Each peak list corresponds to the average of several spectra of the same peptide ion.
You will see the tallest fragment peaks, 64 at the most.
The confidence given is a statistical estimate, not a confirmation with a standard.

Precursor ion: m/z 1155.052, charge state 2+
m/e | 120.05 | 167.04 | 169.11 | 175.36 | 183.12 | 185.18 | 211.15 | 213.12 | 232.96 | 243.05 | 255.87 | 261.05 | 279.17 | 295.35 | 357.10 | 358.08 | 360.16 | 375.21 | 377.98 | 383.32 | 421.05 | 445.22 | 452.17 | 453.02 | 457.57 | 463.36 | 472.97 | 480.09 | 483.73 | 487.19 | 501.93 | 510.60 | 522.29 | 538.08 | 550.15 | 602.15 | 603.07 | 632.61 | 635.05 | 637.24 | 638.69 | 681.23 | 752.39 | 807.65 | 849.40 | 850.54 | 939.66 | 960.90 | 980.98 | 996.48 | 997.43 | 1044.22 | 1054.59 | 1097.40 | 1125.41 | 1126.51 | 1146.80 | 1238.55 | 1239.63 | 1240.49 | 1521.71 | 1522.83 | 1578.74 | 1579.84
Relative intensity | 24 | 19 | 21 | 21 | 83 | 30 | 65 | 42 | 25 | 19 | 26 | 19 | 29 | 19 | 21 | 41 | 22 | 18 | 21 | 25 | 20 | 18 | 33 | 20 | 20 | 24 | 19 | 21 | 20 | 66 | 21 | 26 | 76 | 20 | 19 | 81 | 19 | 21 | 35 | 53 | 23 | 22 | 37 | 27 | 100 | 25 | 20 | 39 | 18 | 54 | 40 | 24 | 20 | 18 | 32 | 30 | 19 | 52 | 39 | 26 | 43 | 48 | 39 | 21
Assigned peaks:
375.21,y3
522.29,y4
637.24,y5
752.39,y6
849.40,y7
996.48,y8
1125.41,y9
1238.55,y10
1521.71,y13
1578.74,y14
211.15,b2
358.08,b3
487.19,b4
602.15,b5
357.10,y3-H2O
183.12,a2
120.05,F immonium
603.07,b5 M+1
850.54,y7 M+1
997.43,y8 M+1
1239.63,y10 M+1
1522.83,y13 M+1
1579.84,y14 M+1
Peptide candidates:
1. PLFEDEGPSVLEFPDDFSIR (99%)
Modified residues: none; Molecular formula: C106H153N23O35; Calculated mass: 2308.0899 Da; Order taken from the database: P1-L2, P8-V10, S18-R20

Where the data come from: Origin (species): Zea mays. Dissociation method: HCD. Low-resolution MS/MS; allow 0.5 m/z on fragment masses.